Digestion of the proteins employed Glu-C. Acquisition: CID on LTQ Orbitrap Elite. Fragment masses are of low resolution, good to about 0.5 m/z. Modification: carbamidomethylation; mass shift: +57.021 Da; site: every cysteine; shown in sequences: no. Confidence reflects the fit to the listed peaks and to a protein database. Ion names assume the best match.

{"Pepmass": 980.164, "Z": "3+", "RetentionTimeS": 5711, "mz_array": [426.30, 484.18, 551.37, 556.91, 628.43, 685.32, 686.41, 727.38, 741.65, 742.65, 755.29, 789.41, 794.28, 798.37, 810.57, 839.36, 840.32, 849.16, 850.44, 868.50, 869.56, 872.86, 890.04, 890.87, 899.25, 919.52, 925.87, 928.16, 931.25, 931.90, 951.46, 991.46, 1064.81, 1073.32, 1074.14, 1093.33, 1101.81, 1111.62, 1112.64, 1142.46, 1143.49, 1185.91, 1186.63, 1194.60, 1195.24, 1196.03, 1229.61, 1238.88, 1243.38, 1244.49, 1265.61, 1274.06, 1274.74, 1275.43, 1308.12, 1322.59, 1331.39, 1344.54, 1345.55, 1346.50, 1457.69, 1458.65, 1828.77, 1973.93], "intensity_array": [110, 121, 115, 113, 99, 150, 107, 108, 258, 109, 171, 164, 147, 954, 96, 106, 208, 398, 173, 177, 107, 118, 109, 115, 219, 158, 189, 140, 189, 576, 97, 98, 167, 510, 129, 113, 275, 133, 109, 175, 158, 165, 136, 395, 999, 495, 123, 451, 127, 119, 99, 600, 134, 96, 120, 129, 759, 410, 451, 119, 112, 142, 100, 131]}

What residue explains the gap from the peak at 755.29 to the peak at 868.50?
They sit 113.21 apart, and that matches leucine or isoleucine (L/I) (residue mass 113.08).

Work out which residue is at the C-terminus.
Glutamate, i.e. E.

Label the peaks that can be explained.
551.37 = y(5); 794.28 = y(7); 1142.46 = y(10); 1243.38 = y(11); 1344.54 = y(12); 1457.69 = y(13); 426.30 = b(4); 755.29 = b(7); 868.50 = b(8); 484.18 = b(9)++; 1111.62 = b(11); 685.32 = b(13)++; 741.65 = b(14)++; 798.37 = b(15)++; 899.25 = b(17)++; 991.46 = b(19)++; 1073.32 = b(20)++; 1101.81 = b(21)++; 1194.60 = b(22)++; 1274.06 = b(24)++; 931.25 = b(26)+++; 850.44 = b(8)-H2O; 890.04 = b(17)-H2O++; 727.38 = a(7); 869.56 = b(8) isotope; 1112.64 = b(11) isotope; 1143.49 = y(10) isotope; 1244.49 = y(11) isotope

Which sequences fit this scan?
KVVVSNKIVGSPCLLTTGQYGWSANME
Certainty: confident